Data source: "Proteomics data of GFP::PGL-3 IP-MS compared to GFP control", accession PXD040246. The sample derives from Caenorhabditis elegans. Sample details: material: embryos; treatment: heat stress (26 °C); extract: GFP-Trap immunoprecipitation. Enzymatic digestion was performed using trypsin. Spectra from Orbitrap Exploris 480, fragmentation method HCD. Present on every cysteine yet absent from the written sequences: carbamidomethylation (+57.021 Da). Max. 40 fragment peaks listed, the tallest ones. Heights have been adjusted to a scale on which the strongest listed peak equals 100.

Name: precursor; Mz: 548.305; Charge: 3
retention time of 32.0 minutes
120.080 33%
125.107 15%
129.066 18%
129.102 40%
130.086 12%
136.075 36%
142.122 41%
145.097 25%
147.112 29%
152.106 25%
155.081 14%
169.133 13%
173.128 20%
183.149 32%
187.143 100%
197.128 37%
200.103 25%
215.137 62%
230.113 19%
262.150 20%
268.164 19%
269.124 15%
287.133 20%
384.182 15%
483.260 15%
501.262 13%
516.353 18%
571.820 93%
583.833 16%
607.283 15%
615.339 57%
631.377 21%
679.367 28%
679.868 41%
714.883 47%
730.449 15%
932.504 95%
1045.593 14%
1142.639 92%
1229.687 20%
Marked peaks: 147.112 is y(1), 516.353 is y(4), 631.377 is y(5), 730.449 is y(6), 932.504 is y(8), 1045.593 is y(9), 1142.639 is y(10), 571.820 is y(10)++, 1229.687 is y(11), 615.339 is y(11)++, 679.367 is y(13)++, 714.883 is y(14)++, 215.137 is b(2), 501.262 is b(6), 129.102 is y(1)-H2O, 130.086 is y(1)-NH3, 197.128 is b(2)-H2O, 268.164 is b(3)-H2O, 483.260 is b(6)-H2O, 187.143 is a(2), 129.066 is int(AG), 200.103 is int(AGA), 230.113 is int(TAG), 287.133 is int(AGAS), 679.868 is y(13)++ 13C
Sequences that fit:
1. LTAGASPISDVDLQKK (0.99)
Calculated monoisotopic mass: 1641.8938 Da
Bonds covered: 10 of 15
Organism: Caenorhabditis elegans
Order not fixed by the main ion series: L1-T2, G4-A5, S9-D10, L13-K15